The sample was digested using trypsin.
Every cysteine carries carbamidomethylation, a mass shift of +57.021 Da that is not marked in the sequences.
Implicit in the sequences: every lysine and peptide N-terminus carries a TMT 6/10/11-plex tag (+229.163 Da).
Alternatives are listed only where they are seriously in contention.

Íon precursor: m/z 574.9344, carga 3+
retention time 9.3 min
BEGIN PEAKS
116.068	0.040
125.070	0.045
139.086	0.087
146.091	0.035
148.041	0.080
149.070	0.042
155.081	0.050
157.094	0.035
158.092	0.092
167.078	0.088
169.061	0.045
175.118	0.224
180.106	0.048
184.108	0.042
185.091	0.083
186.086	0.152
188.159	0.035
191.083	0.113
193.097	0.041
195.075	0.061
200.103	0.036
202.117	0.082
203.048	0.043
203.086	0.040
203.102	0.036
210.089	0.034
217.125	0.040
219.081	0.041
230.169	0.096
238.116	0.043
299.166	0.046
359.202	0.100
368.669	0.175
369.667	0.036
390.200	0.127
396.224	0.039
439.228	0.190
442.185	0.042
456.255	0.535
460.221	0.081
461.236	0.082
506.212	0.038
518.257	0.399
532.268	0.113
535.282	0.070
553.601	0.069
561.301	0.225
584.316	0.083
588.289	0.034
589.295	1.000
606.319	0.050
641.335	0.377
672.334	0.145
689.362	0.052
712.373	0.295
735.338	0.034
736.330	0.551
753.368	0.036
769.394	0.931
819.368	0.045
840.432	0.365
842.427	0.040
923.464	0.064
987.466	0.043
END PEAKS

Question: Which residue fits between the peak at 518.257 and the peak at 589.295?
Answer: Taking the difference yields 71.038, in agreement with alanine (A), residue mass 71.037.

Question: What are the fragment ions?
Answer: y1-17 at 158.092, y1 at 175.118, y3^2 at 180.106, internal PS at 185.091, internal GQ at 186.086, internal AM(+15.99)-28 at 191.083, internal AGA at 200.103, internal AM(+15.99) at 219.081, tag ion at 230.169, y3 at 359.202, b1 at 390.200, y4-17 at 439.228, y4 at 456.255, b2 at 461.236, b3 at 518.257, precursor-64^3 at 553.601, a4 at 561.301, y5 at 584.316, b4 at 589.295, y6 at 641.335, b5-64 at 672.334, y7 at 712.373, b5 at 736.330, y8 at 769.394, b6-64 at 819.368, y9 at 840.432, y10-64 at 923.464, y10 at 987.466

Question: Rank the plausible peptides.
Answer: CAGAM(+15.99)M(+15.99)AGAGQPSPR (confidence 99%)

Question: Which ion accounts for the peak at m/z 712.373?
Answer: mz=712.373; ion=y7; description=the last 7 residues (AGQPSPR), charge 1+

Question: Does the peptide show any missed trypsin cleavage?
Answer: Count: 0.